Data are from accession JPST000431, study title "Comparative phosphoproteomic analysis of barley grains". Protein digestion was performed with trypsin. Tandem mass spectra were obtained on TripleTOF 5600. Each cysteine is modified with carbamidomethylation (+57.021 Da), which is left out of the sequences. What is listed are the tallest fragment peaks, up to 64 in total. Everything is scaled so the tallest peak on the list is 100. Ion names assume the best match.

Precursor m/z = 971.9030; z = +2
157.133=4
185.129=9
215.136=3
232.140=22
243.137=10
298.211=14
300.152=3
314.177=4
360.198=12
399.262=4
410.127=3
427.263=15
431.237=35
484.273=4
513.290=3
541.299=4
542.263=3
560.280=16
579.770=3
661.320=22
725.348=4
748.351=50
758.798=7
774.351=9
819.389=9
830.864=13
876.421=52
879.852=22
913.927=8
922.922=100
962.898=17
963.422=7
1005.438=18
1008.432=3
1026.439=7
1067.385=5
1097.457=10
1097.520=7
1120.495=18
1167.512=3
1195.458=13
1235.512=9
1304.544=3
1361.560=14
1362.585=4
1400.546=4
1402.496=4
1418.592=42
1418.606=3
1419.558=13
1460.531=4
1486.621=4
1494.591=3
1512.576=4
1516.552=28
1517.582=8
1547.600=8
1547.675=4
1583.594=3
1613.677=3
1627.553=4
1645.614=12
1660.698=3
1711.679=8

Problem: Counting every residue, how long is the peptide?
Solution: 19 residues long.

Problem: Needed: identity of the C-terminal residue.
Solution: Arginine, symbol R.

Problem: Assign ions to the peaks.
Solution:
232.140 y2
360.198 y3
431.237 y4
560.280 y5
661.320 y6
748.351 y7
819.389 y8
876.421 y9
1120.495 y11
1235.512 y12
1402.496 y13
1516.552 y15
1645.614 y16
879.852 y17++
185.129 b2
298.211 b3
427.263 b4
484.273 b5
541.299 b6
1067.385 b10
1195.458 b12
1512.576 b15
1583.594 b16
1711.679 b17
542.263 y5-H2O
1304.544 y13-H3PO4
1361.560 y14-H3PO4
1418.592 y15-H3PO4
1547.600 y16-H3PO4
1660.698 y17-H3PO4
830.864 y17-H3PO4++
725.348 b8-H3PO4
1026.439 b11-H3PO4
1097.457 b12-H3PO4
1494.591 b15-H2O
1613.677 b17-H3PO4
157.133 a2
399.262 a4
922.922 parent-H3PO4++
962.898 parent-H2O++

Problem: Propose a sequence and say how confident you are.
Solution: AILEGGS(ph)DDEGASTEAQGR
Probability: 95%

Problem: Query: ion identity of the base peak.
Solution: It is parent-H3PO4++ at m/z 922.922: the whole peptide after loss of phosphoric acid.

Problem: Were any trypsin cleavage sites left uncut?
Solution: Count: 0.